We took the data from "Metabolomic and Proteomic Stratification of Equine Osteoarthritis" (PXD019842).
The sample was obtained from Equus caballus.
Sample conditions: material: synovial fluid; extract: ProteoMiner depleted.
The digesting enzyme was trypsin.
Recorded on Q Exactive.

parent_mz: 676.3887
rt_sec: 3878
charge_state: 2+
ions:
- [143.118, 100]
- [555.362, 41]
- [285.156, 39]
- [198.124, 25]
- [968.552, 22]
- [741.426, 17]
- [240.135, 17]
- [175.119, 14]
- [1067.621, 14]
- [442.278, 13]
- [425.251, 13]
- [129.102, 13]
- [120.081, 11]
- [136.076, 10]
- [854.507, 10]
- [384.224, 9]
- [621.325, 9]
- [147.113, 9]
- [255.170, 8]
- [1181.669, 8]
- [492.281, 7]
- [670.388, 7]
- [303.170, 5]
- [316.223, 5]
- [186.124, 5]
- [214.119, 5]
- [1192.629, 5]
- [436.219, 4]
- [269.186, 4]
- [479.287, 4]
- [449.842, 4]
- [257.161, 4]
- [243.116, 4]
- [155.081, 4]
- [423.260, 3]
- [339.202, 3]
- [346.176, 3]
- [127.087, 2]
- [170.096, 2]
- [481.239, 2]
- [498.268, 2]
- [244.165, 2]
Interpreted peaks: {"internal PG-CO": 127.087, "a1": 143.118, "internal PG": 155.081, "y1": 175.119, "internal NV-CO": 186.124, "internal NV": 214.119, "a2": 257.161, "b2": 285.156, "b3": 384.224, "y4-NH3": 425.251, "y4": 442.278, "b4-NH3": 481.239, "b4": 498.268, "y5": 555.362, "y6": 670.388, "y7": 741.426, "y8": 854.507, "y9": 968.552, "y10": 1067.621, "y11": 1181.669}
First choice: (cam)-LNVNIADLPGLR
How sure: 85%
Alternative assignments: none of these, 15%
PTMs: carbamidomethylation on the N-terminus; Formula: C59H102N18O18; Precursor error: +0.7 ppm; Intensity explained: 68%; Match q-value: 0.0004; Protein: C4a anaphylatoxin (LOC100059239, A0A9L0R7H5); Observed mass: 1350.763 Da